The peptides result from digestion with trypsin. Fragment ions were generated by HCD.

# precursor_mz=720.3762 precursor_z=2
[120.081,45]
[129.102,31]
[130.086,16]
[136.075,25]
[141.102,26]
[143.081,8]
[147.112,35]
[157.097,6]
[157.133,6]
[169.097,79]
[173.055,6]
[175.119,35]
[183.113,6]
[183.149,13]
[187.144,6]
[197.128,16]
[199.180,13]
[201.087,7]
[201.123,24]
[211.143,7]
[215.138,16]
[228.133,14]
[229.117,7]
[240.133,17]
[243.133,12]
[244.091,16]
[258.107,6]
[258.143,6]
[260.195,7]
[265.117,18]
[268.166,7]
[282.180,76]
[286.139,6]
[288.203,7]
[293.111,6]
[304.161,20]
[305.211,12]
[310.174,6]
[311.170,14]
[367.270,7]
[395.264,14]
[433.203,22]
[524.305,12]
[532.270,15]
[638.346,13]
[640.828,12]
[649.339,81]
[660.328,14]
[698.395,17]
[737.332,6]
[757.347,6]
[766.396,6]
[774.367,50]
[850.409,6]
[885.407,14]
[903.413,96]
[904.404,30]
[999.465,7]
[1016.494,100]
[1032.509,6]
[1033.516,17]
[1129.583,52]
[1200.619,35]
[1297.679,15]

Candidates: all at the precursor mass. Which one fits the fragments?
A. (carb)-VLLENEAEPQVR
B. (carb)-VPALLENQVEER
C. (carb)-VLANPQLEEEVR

B; (carb)-VPALLENQVEER. b and y ions matched to peaks: 4 for A, 15 for B and 5 for C.

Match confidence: 99%
Explained peaks:
175.119,y_1+
304.161,y_2+
433.203,y_3+
532.270,y_4+
660.328,y_5+
774.367,y_6+
903.413,y_7+
1016.494,y_8+
1129.583,y_9+
1200.619,y_10+
1297.679,y_11+
649.339,y_11++
143.081,b_1+
240.133,b_2+
311.170,b_3+
757.347,y_6-NH3+
885.407,y_7-H2O+
999.465,y_8-NH3+
640.828,y_11-NH3++
141.102,internal PA-CO
169.097,internal PA
201.123,internal VE-CO
215.138,internal LE-CO
228.133,internal QV
229.117,internal VE
243.133,internal LE
244.091,internal EN
282.180,internal PAL
395.264,internal PALL
524.305,internal PALLE
638.346,internal PALLEN